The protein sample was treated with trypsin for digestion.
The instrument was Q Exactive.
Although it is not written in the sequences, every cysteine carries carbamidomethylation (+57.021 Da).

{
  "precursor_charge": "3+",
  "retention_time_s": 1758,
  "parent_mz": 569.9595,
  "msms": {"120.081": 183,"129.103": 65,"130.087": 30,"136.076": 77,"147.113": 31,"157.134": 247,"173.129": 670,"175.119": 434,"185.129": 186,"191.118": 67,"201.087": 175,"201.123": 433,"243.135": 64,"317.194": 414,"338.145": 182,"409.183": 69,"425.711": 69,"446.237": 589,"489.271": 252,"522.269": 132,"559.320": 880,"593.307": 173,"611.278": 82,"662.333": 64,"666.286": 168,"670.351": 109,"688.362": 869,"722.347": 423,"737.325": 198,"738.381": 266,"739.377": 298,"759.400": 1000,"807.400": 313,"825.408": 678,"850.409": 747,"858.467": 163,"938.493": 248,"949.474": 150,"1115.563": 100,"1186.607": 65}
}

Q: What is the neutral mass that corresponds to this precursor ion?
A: 1706.857 Da [(m/z − 1.00728) × 3].

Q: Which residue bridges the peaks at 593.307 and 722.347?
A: The gap comes to 129.040. The residue that fits is glutamate (E), residue mass 129.043.

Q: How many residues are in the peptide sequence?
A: 16 residues.

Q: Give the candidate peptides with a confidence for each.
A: LAAEHAEQVAELEAAR [secure]

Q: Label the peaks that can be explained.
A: 759.400 y7; 559.320 y5; 688.362 y6; 850.409 b8; 446.237 y4; 175.119 y1; 722.347 b7; 317.194 y3; 157.134 a2; 185.129 b2; 338.145 internal AEH; 201.087 internal AE; 593.307 b6; 858.467 y8; 949.474 b9; 522.269 b5; 670.351 y6-H2O; 1115.563 y10; 425.711 b8²⁺; 409.183 internal AAEH; 1186.607 y11; 243.135 internal EL; 662.333 y12²⁺